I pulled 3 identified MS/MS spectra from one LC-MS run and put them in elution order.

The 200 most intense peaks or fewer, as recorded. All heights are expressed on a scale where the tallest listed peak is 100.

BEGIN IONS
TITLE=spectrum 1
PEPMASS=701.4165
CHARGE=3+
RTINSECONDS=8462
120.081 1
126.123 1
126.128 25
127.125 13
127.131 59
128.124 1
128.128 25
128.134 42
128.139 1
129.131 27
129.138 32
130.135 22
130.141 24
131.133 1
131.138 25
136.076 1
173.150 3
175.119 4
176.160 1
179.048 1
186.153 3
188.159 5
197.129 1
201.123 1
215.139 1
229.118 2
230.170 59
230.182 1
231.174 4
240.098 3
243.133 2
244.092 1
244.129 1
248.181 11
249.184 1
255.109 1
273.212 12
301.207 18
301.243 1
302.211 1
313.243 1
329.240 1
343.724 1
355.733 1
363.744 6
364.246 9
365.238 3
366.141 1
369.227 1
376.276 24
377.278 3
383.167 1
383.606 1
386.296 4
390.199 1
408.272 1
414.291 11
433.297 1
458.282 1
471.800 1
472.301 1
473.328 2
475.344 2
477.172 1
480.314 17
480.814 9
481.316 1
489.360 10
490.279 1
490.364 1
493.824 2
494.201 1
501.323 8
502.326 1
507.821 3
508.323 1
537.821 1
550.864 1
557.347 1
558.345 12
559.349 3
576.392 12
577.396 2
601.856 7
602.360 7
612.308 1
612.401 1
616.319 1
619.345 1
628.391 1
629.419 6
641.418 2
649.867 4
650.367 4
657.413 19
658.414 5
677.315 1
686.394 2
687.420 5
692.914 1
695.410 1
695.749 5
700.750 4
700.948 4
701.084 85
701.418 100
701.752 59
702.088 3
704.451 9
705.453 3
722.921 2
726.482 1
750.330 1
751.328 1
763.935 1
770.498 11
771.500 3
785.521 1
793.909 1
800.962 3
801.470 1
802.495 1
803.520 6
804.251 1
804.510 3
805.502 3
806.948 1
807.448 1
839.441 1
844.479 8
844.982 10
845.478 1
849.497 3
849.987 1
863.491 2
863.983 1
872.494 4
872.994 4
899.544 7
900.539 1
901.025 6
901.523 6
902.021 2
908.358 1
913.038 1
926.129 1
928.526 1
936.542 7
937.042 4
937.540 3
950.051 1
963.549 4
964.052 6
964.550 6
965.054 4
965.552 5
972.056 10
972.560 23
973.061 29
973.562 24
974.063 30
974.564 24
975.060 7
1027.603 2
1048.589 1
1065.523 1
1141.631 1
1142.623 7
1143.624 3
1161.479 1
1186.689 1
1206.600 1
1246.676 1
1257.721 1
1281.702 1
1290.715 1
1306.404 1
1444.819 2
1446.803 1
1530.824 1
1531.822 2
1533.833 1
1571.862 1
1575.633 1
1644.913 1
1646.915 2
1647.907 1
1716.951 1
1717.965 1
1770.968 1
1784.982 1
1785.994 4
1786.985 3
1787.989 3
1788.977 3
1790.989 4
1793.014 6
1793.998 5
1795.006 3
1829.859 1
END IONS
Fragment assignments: 376.276 [y1 +K(tmt)], 489.360 [y2 +L], 576.392 [y3 +S], 704.451 [y4 +Q], 803.520 [y5 +V], 480.314 [y6++ +R], 537.821 [y7++ +D], 601.856 [y8++ +Q], 1444.819 [y10 +LE], 722.921 [y10++], 800.962 [y12++ +GV], 844.479 [y13++ +S], 901.025 [y14++ +L], 301.207 [b1 +(tmt)-A], 414.291 [b2 +L], 501.323 [b3 +S], 558.345 [b4 +G], 657.413 [b5 +V], 770.498 [b6 +L], 899.544 [b7 +E], 1027.603 [b8 +Q], 1142.623 [b9 +D], 649.867 [b10++ +R], 806.948 [b13++ +VQS], 863.491 [b14++ +L], 687.420 [y4-NH3], 343.724 [y4-H2O++], 471.800 [y6-NH3++], 763.935 [y11-NH3++], 1281.702 [b10-NH3], 273.212 [a1], 386.296 [a2], 473.328 [a3], 629.419 [a5], 695.410 [p-NH3+++], 701.084 [p+++], 201.123 [internal LS], 215.139 [internal LE-CO], 243.133 [internal LE], 244.092 [internal QD], 244.129 [internal SGV], 230.170 [cleaved tag], 126.123 [reporter ion], 126.128 [reporter ion], 127.125 [reporter ion], 127.131 [reporter ion], 128.124 [reporter ion], 128.128 [reporter ion], 128.134 [reporter ion], 128.139 [reporter ion], 129.131 [reporter ion], 129.138 [reporter ion], 130.135 [reporter ion], 130.141 [reporter ion], 131.133 [reporter ion], 131.138 [reporter ion], 231.174 [cleaved tag isotope], 302.211 [b1 isotope], 377.278 [y1 isotope], 472.301 [y6-NH3++ isotope], 480.814 [y6++ isotope], 481.316 [y6++ 2nd isotope], 490.364 [y2 isotope], 502.326 [b3 isotope], 559.349 [b4 isotope], 577.396 [y3 isotope], 602.360 [y8++ isotope], 650.367 [b10++ isotope], 658.414 [b5 isotope], 695.749 [p-NH3+++ isotope], 701.418 [p+++ isotope], 701.752 [p+++ 2nd isotope], 702.088 [p+++ 3rd isotope], 705.453 [y4 isotope], 771.500 [b6 isotope], 801.470 [y12++ isotope], 807.448 [b13++ isotope], 844.982 [y13++ isotope], 845.478 [y13++ 2nd isotope], 901.523 [y14++ isotope], 902.021 [y14++ 2nd isotope], 1143.624 [b9 isotope]
Plausible peptides:
1. (tmt)-ALSGVLEQDRVQSLK(tmt) picked at isotope +1 (firm)
Modifications: a TMT 6/10/11-plex tag on the N-terminus and a TMT 6/10/11-plex tag on K15
Matched intensity: 71%
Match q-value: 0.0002
Species: Homo sapiens

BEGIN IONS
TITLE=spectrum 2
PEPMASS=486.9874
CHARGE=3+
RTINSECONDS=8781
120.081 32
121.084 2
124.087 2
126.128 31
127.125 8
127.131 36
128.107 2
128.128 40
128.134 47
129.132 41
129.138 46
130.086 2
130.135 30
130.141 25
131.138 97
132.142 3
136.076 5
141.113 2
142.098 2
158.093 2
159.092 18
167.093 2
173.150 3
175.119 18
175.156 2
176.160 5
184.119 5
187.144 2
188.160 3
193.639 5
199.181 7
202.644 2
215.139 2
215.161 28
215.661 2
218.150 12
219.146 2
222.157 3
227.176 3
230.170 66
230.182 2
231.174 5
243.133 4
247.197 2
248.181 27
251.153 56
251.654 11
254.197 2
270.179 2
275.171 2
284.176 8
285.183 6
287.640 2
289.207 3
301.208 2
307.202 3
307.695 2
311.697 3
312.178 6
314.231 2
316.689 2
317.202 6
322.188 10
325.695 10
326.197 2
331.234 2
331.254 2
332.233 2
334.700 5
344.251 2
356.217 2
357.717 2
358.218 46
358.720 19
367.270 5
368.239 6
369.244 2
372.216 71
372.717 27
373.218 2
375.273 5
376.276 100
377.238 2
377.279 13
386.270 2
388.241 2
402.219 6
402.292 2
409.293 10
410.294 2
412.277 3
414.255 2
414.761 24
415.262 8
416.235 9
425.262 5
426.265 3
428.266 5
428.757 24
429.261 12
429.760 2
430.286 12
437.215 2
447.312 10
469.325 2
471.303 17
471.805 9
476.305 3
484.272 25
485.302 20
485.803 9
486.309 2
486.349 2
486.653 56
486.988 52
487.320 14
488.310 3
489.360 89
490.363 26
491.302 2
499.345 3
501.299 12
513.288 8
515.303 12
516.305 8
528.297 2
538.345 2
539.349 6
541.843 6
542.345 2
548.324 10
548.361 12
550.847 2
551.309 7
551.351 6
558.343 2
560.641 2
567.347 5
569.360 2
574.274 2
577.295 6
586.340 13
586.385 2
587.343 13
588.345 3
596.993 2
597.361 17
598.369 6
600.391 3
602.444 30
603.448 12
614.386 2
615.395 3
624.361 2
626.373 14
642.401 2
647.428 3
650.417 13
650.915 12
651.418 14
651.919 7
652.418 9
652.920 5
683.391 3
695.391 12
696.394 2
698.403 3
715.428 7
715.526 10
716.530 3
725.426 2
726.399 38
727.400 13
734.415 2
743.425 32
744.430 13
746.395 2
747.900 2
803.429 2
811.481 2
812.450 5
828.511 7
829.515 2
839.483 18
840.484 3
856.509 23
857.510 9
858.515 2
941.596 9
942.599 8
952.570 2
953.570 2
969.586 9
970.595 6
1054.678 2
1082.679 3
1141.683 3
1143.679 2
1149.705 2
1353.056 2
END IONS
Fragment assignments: 376.276 [y1 +K(tmt)], 489.360 [y2 +L], 602.444 [y3 +L], 715.526 [y4 +L], 386.270 [b1 +(tmt)-R], 193.639 [b1++], 501.299 [b2 +D], 251.153 [b2++], 614.386 [b3 +I], 307.695 [b3++], 743.425 [b4 +E], 372.216 [b4++], 856.509 [b5 +L], 428.757 [b5++], 969.586 [b6 +L], 485.302 [b6++], 1082.679 [b7 +L], 541.843 [b7++], 1054.678 [y7-H2O], 484.272 [b2-NH3], 597.361 [b3-NH3], 726.399 [b4-NH3], 839.483 [b5-NH3], 952.570 [b6-NH3], 586.385 [a3], 715.428 [a4], 828.511 [a5], 941.596 [a6], 486.653 [p+++], 199.181 [internal LL-CO], 215.139 [internal IE-CO], 227.176 [internal LL], 243.133 [internal IE], 356.217 [internal IEL], 230.170 [cleaved tag], 126.128 [reporter ion], 127.125 [reporter ion], 127.131 [reporter ion], 128.128 [reporter ion], 128.134 [reporter ion], 129.132 [reporter ion], 129.138 [reporter ion], 130.135 [reporter ion], 130.141 [reporter ion], 131.138 [reporter ion], 132.142 [reporter ion isotope], 231.174 [cleaved tag isotope], 251.654 [b2++ isotope], 372.717 [b4++ isotope], 373.218 [b4++ 2nd isotope], 377.279 [y1 isotope], 429.261 [b5++ isotope], 429.760 [b5++ 2nd isotope], 485.803 [b6++ isotope], 486.309 [b6++ 2nd isotope], 486.988 [p+++ isotope], 487.320 [p+++ 2nd isotope], 490.363 [y2 isotope], 542.345 [b7++ isotope], 598.369 [b3-NH3 isotope], 603.448 [y3 isotope], 615.395 [b3 isotope], 716.530 [y4 isotope], 727.400 [b4-NH3 isotope], 744.430 [b4 isotope], 829.515 [a5 isotope], 840.484 [b5-NH3 isotope], 857.510 [b5 isotope], 858.515 [b5 2nd isotope], 942.599 [a6 isotope], 953.570 [b6-NH3 isotope], 970.595 [b6 isotope]
Plausible peptides:
1. (tmt)-RDIELLLK(tmt) picked at isotope +1 (firm)
Modifications: a TMT 6/10/11-plex tag on the N-terminus and a TMT 6/10/11-plex tag on K8
Matched intensity: 65%
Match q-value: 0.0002
Species: Homo sapiens

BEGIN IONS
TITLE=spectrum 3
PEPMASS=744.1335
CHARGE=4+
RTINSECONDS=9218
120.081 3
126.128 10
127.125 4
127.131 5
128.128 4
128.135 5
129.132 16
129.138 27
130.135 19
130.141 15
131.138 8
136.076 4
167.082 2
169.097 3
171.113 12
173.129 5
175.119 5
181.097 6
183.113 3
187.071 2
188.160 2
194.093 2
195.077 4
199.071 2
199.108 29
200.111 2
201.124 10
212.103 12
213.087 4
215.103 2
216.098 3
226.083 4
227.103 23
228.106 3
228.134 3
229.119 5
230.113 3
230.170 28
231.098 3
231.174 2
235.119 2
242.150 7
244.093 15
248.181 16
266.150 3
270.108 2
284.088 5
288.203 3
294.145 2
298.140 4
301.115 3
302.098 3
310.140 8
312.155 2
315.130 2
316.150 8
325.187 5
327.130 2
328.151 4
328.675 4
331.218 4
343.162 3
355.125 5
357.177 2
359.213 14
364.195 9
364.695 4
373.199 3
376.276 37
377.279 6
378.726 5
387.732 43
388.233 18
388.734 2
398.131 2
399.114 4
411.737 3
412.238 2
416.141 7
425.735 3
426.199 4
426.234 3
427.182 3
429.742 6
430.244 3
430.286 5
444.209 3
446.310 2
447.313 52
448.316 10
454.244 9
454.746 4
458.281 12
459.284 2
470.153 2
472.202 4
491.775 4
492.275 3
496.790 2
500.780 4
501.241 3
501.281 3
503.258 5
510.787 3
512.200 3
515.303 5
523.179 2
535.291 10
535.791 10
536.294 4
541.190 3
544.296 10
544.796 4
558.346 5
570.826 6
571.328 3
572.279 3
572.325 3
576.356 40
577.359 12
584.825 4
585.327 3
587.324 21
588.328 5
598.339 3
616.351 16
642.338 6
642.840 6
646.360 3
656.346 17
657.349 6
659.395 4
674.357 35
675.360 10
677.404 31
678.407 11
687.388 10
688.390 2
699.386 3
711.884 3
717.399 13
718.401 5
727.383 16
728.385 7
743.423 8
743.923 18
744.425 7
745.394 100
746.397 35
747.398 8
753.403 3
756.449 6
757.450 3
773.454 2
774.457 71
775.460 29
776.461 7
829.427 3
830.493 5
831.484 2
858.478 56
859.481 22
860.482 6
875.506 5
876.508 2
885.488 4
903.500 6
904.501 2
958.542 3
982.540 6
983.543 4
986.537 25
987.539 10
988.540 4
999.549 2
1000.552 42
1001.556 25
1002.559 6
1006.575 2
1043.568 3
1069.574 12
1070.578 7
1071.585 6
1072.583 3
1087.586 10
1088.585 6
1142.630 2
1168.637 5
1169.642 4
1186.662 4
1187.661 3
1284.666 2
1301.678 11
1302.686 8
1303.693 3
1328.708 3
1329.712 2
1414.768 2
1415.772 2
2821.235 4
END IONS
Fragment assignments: 376.276 [y1 +K(tmt)], 447.313 [y2 +A], 576.356 [y3 +E], 677.404 [y4 +T], 774.457 [y5 +P], 387.732 [y5++], 903.500 [y6 +E], 1000.552 [y7 +P], 500.780 [y7++], 1142.630 [y9 +AA], 359.213 [b1 +(tmt)-E], 458.281 [b2 +V], 587.324 [b3 +E], 674.357 [b4 +S], 858.478 [b6 +AL], 986.537 [b7 +Q], 1087.586 [b8 +T], 1186.662 [b9 +V], 1301.678 [b10 +D], 1414.768 [b11 +L], 558.346 [y3-H2O], 659.395 [y4-H2O], 756.449 [y5-H2O], 378.726 [y5-H2O++], 885.488 [y6-H2O], 982.540 [y7-H2O], 491.775 [y7-H2O++], 656.346 [b4-H2O], 727.383 [b5-H2O], 1069.574 [b8-H2O], 1168.637 [b9-H2O], 331.218 [a1], 430.286 [a2], 646.360 [a4], 958.542 [a7], 169.097 [internal AP], 171.113 [internal PT-CO], 173.129 [internal TV-CO], 181.097 [internal PT-H2O], 183.113 [internal TV-H2O], 187.071 [internal EG], 199.108 [internal PT], 201.124 [internal TV], 212.103 [internal QT-H2O], 213.087 [internal TE-H2O], 215.103 [internal VD], 216.098 [internal NE-CO], 226.083 [internal NE-H2O], 227.103 [internal PE], 228.134 [internal LN], 229.119 [internal VE], 230.113 [internal QT], 231.098 [internal TE], 242.150 [internal LQ], 244.093 [internal NE], 284.088 [internal EGD-H2O], 298.140 [internal APE], 301.115 [internal NEG], 302.098 [internal EGD], 310.140 [internal EPT-H2O], 315.130 [internal GDAA], 316.150 [internal VES], 328.151 [internal EPT], 343.162 [internal DLN], 357.177 [internal LNE], 416.141 [internal NEGD], 444.209 [internal QTVD], 472.202 [internal DLNE], 230.170 [cleaved tag], 126.128 [reporter ion], 127.125 [reporter ion], 127.131 [reporter ion], 128.128 [reporter ion], 128.135 [reporter ion], 129.132 [reporter ion], 129.138 [reporter ion], 130.135 [reporter ion], 130.141 [reporter ion], 131.138 [reporter ion], 200.111 [internal PT isotope], 228.106 [internal PE isotope], 231.174 [cleaved tag isotope], 377.279 [y1 isotope], 388.233 [y5++ isotope], 388.734 [y5++ 2nd isotope], 448.316 [y2 isotope], 459.284 [b2 isotope], 492.275 [y7-H2O++ isotope], 501.281 [y7++ isotope], 577.359 [y3 isotope], 588.328 [b3 isotope], 657.349 [b4-H2O isotope], 675.360 [b4 isotope], 678.407 [y4 isotope], 728.385 [b5-H2O isotope], 757.450 [y5-H2O isotope], 775.460 [y5 isotope], 776.461 [y5 2nd isotope], 859.481 [b6 isotope], 860.482 [b6 2nd isotope], 904.501 [y6 isotope], 983.543 [y7-H2O isotope], 987.539 [b7 isotope], 988.540 [b7 2nd isotope], 1001.556 [y7 isotope], 1002.559 [y7 2nd isotope], 1070.578 [b8-H2O isotope], 1071.585 [b8-H2O 2nd isotope], 1072.583 [b8-H2O 3rd isotope], 1088.585 [b8 isotope], 1169.642 [b9-H2O isotope], 1187.661 [b9 isotope], 1302.686 [b10 isotope], 1303.693 [b10 2nd isotope], 1415.772 [b11 isotope]
Plausible peptides:
1. (tmt)-EVESALQTVDLNEGDAAPEPTEAK(tmt) picked at isotope +2 (good)
Modifications: a TMT 6/10/11-plex tag on the N-terminus and a TMT 6/10/11-plex tag on K24
Matched intensity: 71%
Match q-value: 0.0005
Species: Homo sapiens

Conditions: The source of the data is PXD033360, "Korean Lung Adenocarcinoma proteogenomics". Biological source: Homo sapiens. For digestion, trypsin was used. Instrument: Q Exactive (fragmentation by HCD).